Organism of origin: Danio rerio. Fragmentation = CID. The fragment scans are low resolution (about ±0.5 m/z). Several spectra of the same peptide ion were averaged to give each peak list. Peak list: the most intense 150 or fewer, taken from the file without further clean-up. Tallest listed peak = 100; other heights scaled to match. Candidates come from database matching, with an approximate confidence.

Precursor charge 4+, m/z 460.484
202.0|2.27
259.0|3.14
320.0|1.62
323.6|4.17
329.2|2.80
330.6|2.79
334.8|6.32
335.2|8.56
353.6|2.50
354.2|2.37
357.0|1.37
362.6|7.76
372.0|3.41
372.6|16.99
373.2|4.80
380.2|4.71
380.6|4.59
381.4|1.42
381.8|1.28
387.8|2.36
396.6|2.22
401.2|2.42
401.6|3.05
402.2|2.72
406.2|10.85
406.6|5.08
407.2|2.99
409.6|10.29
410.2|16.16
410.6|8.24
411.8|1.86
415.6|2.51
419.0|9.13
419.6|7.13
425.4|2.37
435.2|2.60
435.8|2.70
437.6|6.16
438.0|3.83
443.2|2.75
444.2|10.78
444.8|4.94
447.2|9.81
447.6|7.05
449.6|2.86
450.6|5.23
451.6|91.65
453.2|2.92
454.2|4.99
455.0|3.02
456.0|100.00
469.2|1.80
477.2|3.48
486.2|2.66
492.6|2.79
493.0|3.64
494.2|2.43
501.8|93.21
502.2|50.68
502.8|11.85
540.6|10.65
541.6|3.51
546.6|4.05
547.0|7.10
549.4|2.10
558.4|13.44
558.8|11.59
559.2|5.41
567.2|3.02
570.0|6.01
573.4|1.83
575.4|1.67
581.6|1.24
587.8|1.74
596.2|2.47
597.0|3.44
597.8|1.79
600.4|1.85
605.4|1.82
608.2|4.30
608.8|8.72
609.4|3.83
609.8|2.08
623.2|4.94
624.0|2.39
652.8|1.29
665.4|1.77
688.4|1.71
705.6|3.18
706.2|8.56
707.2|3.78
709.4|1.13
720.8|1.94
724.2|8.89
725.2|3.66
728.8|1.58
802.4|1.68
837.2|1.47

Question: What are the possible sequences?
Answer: NSYEETLDQLETLKR (very high, 99%)

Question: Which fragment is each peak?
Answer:
444.2: y7(2+)
501.8: y8(2+)
335.2: y8(3+)
558.4: y9(2+)
372.6: y9(3+)
608.8: y10(2+)
202.0: b2
623.2: b5
724.2: b6
419.0: b7(2+)
706.2: b6-H2O
410.2: b7-H2O(2+)
456.0: precursor-H2O(4+)
707.2: b6-H2O 13C
725.2: b6 13C

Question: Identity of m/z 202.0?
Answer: Peak at m/z 202.0, assigned b2: the first 2 residues (NS), charge 1+.

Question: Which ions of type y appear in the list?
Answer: y7, y8, y9 and y10.